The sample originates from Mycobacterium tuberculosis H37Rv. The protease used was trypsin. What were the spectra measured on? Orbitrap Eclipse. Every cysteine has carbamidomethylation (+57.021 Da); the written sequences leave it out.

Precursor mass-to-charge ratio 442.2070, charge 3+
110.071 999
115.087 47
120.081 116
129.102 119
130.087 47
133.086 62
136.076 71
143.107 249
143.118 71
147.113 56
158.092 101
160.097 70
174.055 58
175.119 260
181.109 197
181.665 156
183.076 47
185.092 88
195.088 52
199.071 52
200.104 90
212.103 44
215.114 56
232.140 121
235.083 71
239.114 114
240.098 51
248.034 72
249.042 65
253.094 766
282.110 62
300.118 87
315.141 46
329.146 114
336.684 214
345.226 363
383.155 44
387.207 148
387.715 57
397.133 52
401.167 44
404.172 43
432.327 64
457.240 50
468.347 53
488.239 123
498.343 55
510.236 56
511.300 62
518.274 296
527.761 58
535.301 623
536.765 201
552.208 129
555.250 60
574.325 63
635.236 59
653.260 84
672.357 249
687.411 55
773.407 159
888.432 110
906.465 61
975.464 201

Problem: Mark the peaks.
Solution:
- y1 +R, 175.119
- y2 +G, 232.140
- y3 +L, 345.226
- y4 +W[Trp->Kynurenin], 535.301
- y5 +H, 672.357
- y5 2+, 336.684
- y6 +T, 773.407
- y6 2+, 387.207
- y7 +D, 888.432
- y8 +S, 975.464
- y8 2+, 488.239
- y9 2+ +P, 536.765
- b2 +HD, 253.094
- b5 +PSD, 552.208
- b6 +T, 653.260
- y1-NH3, 158.092
- y2-NH3, 215.114
- y4-NH3, 518.274
- y9-H2O 2+, 527.761
- b2-H2O, 235.083
- b6-H2O, 635.236
- PS internal, 185.092
- TH internal, 239.114
- DPS-H2O internal, 282.110
- DPS internal, 300.118
- PSDT internal, 401.167
- imm H, 110.071

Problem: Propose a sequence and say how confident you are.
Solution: HDPSDTHW[Trp->Kynurenin]LGR (prob. 90%)

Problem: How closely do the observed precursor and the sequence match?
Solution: The m/z calculates to 442.2058, so the error is +2.7 ppm.

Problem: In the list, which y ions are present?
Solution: y1, y2, y3, y4, y5, y6, y7, y8 and y9.